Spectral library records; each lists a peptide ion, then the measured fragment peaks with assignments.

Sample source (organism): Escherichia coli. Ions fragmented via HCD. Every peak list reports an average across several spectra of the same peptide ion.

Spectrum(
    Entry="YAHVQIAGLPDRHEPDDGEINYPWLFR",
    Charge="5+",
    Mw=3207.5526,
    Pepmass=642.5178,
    mz=[136.076, 718.405, 621.352, 359.706, 700.997, 1050.993, 435.272, 372.167, 175.119, 199.181, 849.470, 227.176, 110.072, 792.925, 736.384, 120.081, 794.407, 614.349, 678.869, 691.667, 284.140, 792.425, 471.237, 613.847, 599.295, 119.050, 322.188, 776.705, 735.886, 644.374, 622.964, 840.437, 848.967, 256.145, 657.984, 130.066, 678.368, 881.467, 129.103, 957.959, 712.380, 159.092, 986.470, 953.526, 102.056, 933.938, 207.113, 1148.463, 1164.560, 783.419, 633.306, 1036.994, 340.260, 235.108, 669.866, 397.225, 574.735, 171.113, 738.693, 638.977, 613.633, 305.162, 237.135, 1107.536],
    intensity=[100, 80, 35, 34, 33, 27, 21, 19, 17, 17, 17, 17, 16, 15, 15, 12, 11, 11, 10, 9, 9, 9, 9, 8, 8, 8, 8, 8, 7, 7, 7, 7, 7, 7, 7, 6, 6, 5, 5, 5, 5, 5, 5, 5, 5, 5, 4, 4, 4, 4, 4, 4, 4, 4, 4, 4, 4, 4, 4, 3, 3, 3, 3, 3],
    annotation=["imm. Y", "y5", "y4", "y5^2", "b19^3", "b19^2", "y3", "b3", "y1", "", "", "", "imm. H", "", "", "imm. F", "b14^2", "", "", "", "internal-PW", "", "b4", "", "b5", "", "y2", "b21^3", "", "", "", "b8", "", "internal-PW-CO", "b18^3", "", "", "y6", "", "b17^2", "b6", "imm. W", "b18^2", "b9", "imm. E", "", "a2", "", "b21^2", "b7", "", "", "", "b2", "", "internal-PWL", "", "internal-GL", "b20^3", "b17^3", "", "y2-NH3", "internal-HV", "b20^2"]
)
How sure: 99%

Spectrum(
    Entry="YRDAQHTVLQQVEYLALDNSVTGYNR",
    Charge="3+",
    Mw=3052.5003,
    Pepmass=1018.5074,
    mz=[1209.597, 784.899, 866.433, 670.844, 1138.555, 844.458, 1025.471, 958.495, 720.379, 790.423, 923.478, 910.447, 852.448, 1322.690, 1614.795, 1485.751, 771.361, 244.131, 1084.565, 1009.507, 971.471, 1266.184, 986.503, 1277.672, 610.301, 606.815, 1130.101, 1212.621, 770.881, 527.284, 615.326, 857.437, 509.251, 965.534, 791.412, 796.407, 246.183, 1713.856, 1022.569, 949.476, 1211.625, 1101.596, 428.215, 602.317, 709.383, 978.490, 908.972, 427.702, 489.239, 662.331, 242.151, 731.365, 289.167, 973.480, 226.120],
    intensity=[100, 92, 83, 80, 71, 66, 64, 58, 50, 49, 44, 42, 39, 38, 35, 35, 34, 33, 32, 32, 32, 31, 28, 28, 26, 26, 25, 23, 22, 21, 21, 21, 19, 18, 18, 17, 17, 17, 16, 16, 15, 15, 15, 14, 14, 13, 12, 11, 11, 11, 11, 10, 10, 10, 9],
    annotation=["y11", "b13^2", "b14^2", "b11^2", "y10", "", "y9", "b16^2", "b12^2", "", "", "y8", "", "y12", "y14", "y13", "b6", "", "b9", "", "b8", "", "", "", "y5", "b10^2", "", "b10", "", "", "", "y15^2", "y4", "", "", "y7", "", "y15", "", "", "", "", "", "", "", "", "", "b7-H2O^2", "", "b11-NH3^2", "internal-LQ", "", "y2", "", ""]
)
How sure: 99%

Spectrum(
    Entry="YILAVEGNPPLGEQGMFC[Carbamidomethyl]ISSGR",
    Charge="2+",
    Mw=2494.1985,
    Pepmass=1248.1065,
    mz=[1635.764, 818.385, 277.155, 249.160, 390.239, 406.204, 1538.710, 1328.572, 461.276, 1806.828, 1014.450, 679.320, 1142.508, 1935.876, 826.388, 1618.746, 175.119, 447.261, 185.128, 284.197, 519.289, 494.262, 319.172, 298.212, 183.149, 348.193, 1749.805, 229.118, 957.437, 1617.759, 1441.654, 308.198, 560.344, 232.140, 622.320, 227.175, 334.177, 433.282, 303.170, 769.860, 283.104, 1271.549, 268.165, 416.254, 810.380, 211.144, 734.386, 1125.485, 201.123, 329.149, 2034.955, 181.758, 301.114, 413.241, 2035.929, 365.219, 532.350, 576.304, 860.452, 809.381, 239.175, 744.361, 815.432, 843.426],
    intensity=[100, 75, 41, 37, 28, 27, 27, 25, 22, 19, 16, 15, 15, 13, 13, 11, 11, 11, 10, 10, 10, 10, 9, 9, 9, 8, 8, 7, 7, 7, 7, 7, 7, 7, 7, 7, 6, 6, 6, 6, 6, 6, 6, 6, 6, 5, 5, 5, 5, 5, 5, 5, 5, 5, 5, 4, 4, 4, 4, 4, 4, 4, 4, 4],
    annotation=["y15", "y15^2", "b2", "a2", "b3", "y4", "y14", "y12", "b4", "y17", "y9", "y6", "y10", "y18", "y7", "y15-NH3", "y1", "", "internal-LA", "internal-LAV", "y5", "internal-PPLGE", "y3", "internal-ILA", "internal-PL-CO", "", "y16", "internal-VE", "y8", "y15-H2O", "y13", "internal-PPL", "b5", "y2", "internal-PPLGEQ", "internal-IL", "", "a4", "", "y14^2", "internal-EGN-H2O", "y11", "internal-PLG", "", "", "internal-PL", "", "y10-NH3", "internal-IS", "", "y19", "", "internal-EGN", "internal-LAVE", "y19 M+1", "internal-PPLG", "a5", "", "b8", "", "", "", "", "b8-NH3"]
)
How sure: 99%